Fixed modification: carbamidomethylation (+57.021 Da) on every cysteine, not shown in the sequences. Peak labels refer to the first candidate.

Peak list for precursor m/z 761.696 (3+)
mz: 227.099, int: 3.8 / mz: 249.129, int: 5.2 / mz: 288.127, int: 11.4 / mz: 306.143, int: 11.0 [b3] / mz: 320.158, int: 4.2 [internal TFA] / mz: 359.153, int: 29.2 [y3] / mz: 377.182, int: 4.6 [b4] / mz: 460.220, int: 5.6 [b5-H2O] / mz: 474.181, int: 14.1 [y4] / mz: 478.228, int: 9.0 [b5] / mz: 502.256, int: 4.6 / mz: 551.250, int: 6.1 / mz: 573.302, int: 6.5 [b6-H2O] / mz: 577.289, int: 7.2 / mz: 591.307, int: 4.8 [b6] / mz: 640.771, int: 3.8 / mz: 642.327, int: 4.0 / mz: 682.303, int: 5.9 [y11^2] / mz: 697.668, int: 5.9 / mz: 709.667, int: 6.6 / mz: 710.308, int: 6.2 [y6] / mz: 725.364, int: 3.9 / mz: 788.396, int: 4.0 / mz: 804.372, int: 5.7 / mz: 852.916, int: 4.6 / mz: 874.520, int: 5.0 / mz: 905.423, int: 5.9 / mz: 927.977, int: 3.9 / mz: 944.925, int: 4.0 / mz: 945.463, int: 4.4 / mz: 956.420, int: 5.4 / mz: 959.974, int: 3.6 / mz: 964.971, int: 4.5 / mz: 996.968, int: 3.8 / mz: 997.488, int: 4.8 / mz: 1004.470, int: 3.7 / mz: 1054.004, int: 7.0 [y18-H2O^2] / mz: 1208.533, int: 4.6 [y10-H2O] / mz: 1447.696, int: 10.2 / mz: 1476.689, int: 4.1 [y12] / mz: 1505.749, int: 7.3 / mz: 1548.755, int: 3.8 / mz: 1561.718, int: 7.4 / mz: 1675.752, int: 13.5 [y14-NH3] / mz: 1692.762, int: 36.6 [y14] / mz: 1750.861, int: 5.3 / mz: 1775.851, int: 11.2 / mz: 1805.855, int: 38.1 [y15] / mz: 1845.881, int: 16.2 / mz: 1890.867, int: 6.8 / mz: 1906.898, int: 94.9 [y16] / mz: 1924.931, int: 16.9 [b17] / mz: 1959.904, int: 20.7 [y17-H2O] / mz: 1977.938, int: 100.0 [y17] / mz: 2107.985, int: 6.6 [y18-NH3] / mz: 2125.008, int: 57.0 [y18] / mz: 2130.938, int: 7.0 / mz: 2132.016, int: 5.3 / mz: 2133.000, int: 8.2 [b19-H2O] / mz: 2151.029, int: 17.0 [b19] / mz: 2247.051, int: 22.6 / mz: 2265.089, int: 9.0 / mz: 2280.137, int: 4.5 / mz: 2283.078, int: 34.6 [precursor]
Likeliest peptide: GTFATLSELHCDKLHVDPEN
Confidence: firm
Other contenders: nothing close
Modifications: only the fixed ones
Matched intensity: 70%
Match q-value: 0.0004
Species: Homo sapiens
Measured neutral mass: 2282.066 Da
Specificity: one end was not made by the enzyme
Residues the ladder does not order: G1-T2, S7-E8, H10-L14, H15-V16, P18-E19

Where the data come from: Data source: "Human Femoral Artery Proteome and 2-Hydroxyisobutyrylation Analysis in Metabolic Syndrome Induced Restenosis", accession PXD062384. Species: Homo sapiens. Proteolysis: trypsin. Instrument | timsTOF Pro. Multiply charged fragments may be listed at their singly charged m/z, since the data were charge-deconvoluted.